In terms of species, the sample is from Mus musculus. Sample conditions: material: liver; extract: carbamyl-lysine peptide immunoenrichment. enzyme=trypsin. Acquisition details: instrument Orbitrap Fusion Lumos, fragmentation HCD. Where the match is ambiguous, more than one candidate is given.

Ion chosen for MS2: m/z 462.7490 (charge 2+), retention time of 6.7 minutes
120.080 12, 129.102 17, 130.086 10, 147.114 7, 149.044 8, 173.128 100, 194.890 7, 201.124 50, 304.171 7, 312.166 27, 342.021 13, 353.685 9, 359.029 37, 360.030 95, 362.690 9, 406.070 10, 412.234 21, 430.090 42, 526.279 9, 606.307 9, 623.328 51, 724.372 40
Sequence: SLTPNHQK
Probability: 99%
Molecular formula: C39H65N13O13
Precursor mass error: +1.0 ppm
Share of listed intensity explained: 61%
Bonds covered: 5 of 7
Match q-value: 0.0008
Measured neutral mass: 923.483 Da
Annotation: 129.102 = y1-H2O | 130.086 = y1-NH3 | 147.114 = y1 | 173.128 = a2 | 201.124 = b2 | 312.166 = y5(2+) | 353.685 = y6-H2O(2+) | 362.690 = y6(2+) | 412.234 = y3 | 526.279 = y4 | 606.307 = y5-NH3 | 623.328 = y5 | 724.372 = y6